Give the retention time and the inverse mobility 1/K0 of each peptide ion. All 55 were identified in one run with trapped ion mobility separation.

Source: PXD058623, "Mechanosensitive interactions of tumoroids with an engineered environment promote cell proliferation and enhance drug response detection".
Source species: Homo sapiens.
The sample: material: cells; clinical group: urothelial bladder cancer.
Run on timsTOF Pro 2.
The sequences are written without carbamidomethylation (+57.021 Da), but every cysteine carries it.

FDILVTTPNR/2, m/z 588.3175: 30.2 min, 1/K0 0.869
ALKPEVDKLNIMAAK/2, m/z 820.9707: 21.7 min, 1/K0 1.127
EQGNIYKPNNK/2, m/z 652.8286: 6.9 min, 1/K0 0.927
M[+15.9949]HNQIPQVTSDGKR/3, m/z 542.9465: 8.6 min, 1/K0 0.811
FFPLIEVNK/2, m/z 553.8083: 35.7 min, 1/K0 0.855
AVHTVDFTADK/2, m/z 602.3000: 13.6 min, 1/K0 0.861
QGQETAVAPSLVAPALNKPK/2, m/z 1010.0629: 23.2 min, 1/K0 1.150
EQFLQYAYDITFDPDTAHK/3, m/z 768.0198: 38.6 min, 1/K0 0.963
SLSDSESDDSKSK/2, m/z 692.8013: 5.1 min, 1/K0 0.949
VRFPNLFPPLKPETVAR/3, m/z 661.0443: 33.6 min, 1/K0 0.909
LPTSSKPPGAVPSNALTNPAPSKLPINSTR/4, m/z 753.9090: 22.8 min, 1/K0 0.962
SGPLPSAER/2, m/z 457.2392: 10.8 min, 1/K0 0.754
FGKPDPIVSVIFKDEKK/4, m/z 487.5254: 28.5 min, 1/K0 0.785
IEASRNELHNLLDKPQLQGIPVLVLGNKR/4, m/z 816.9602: 35.1 min, 1/K0 1.031
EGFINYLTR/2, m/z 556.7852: 32.7 min, 1/K0 0.864
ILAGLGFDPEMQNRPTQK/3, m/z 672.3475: 29.1 min, 1/K0 0.899
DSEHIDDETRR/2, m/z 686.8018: 6.1 min, 1/K0 0.916
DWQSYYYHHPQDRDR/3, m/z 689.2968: 16.2 min, 1/K0 0.863
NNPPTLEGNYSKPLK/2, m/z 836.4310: 15.9 min, 1/K0 1.098
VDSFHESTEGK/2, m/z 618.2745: 7.5 min, 1/K0 0.889
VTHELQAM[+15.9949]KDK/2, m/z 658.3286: 5.2 min, 1/K0 0.948
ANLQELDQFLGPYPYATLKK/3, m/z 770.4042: 37.7 min, 1/K0 0.976
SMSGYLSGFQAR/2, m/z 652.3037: 27.9 min, 1/K0 0.921
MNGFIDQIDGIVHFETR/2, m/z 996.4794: 40.1 min, 1/K0 1.158
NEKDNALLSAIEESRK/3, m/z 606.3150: 24.1 min, 1/K0 0.885
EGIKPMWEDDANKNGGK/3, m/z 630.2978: 16.2 min, 1/K0 0.898
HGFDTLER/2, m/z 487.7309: 12.6 min, 1/K0 0.806
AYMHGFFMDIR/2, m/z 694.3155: 32.7 min, 1/K0 0.986
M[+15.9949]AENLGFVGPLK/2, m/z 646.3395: 29.6 min, 1/K0 0.924
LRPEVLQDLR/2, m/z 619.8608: 22.1 min, 1/K0 0.933
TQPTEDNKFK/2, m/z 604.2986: 6.8 min, 1/K0 0.887
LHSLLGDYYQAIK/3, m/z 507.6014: 31.1 min, 1/K0 0.810
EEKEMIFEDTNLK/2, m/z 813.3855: 22.7 min, 1/K0 1.013
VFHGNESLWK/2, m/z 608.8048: 18.0 min, 1/K0 0.869
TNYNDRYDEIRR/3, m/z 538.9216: 9.9 min, 1/K0 0.762
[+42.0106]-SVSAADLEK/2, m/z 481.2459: 14.2 min, 1/K0 0.787
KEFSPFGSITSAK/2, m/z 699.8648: 23.5 min, 1/K0 0.972
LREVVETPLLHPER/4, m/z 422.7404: 21.0 min, 1/K0 0.774
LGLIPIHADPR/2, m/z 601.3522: 25.8 min, 1/K0 0.931
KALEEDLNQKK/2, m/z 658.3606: 7.5 min, 1/K0 0.964
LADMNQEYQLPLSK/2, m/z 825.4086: 29.2 min, 1/K0 1.035
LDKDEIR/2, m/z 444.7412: 7.4 min, 1/K0 0.783
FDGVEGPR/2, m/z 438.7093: 12.8 min, 1/K0 0.762
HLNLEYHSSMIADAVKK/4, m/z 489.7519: 20.4 min, 1/K0 0.774
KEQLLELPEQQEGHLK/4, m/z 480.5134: 20.7 min, 1/K0 0.790
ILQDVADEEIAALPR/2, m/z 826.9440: 33.7 min, 1/K0 1.140
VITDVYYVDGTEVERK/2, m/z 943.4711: 22.1 min, 1/K0 1.179
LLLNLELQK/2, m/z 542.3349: 34.0 min, 1/K0 0.860
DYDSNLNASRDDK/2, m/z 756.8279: 9.2 min, 1/K0 0.986
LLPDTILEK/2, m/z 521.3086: 29.0 min, 1/K0 0.838
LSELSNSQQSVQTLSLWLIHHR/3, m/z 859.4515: 37.2 min, 1/K0 1.041
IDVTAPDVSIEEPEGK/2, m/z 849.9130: 27.0 min, 1/K0 1.072
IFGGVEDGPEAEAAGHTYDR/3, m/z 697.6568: 20.9 min, 1/K0 0.946
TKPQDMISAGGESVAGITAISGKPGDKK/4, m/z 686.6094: 24.2 min, 1/K0 0.901
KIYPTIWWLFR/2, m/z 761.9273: 42.1 min, 1/K0 1.016